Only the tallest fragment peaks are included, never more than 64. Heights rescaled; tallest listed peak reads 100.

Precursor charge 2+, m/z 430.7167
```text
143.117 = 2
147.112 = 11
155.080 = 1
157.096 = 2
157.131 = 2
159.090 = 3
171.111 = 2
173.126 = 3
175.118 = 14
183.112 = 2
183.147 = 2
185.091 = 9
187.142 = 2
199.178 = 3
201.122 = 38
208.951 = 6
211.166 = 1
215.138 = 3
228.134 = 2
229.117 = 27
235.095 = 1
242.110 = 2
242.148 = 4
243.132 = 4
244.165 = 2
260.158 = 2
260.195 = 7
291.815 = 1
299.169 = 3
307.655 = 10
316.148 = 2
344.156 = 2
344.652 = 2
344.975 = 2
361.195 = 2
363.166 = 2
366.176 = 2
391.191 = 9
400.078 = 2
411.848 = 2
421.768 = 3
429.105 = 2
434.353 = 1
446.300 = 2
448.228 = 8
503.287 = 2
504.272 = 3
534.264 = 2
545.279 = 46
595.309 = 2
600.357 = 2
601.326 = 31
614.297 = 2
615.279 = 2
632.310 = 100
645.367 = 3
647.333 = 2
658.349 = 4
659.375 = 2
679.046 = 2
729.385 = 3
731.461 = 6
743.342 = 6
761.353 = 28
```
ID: VESPSWR (prob. 0.99)
Modified residues: none
Formula: C38H57N11O12
Mass error: +0.0 ppm
Protein match: Unconventional myosin-Ic (MYO1C, O00159)
Species: Homo sapiens
Measured neutral mass: 859.419 Da
Peak assignments:
y5	632.310
y4	545.279
a2	201.122
y6	761.353
b2	229.117
y1	175.118
y5-H2O++	307.655
internal SP	185.091
y3	448.228
y6-H2O	743.342
immonium W	159.090
b3	316.148
y5-H2O	614.297
internal SP-CO	157.096
y5-NH3	615.279
y2	361.195

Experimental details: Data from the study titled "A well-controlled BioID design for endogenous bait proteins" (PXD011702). Origin (species): Homo sapiens. Experimental condition: strain: HCT116; material: cells; treatment: doxorubicin and biotin; dose: doxorubicin 1 µM; biotin 50 µM; time: 24 h; medium: McCoy's 5A with dialyzed FBS; extract: streptavidin enrichment of biotinylated proteins. The proteins underwent trypsin digestion. These spectra were measured on Q Exactive. Fragment peaks have been charge-reduced to 1+ wherever their charge could be determined.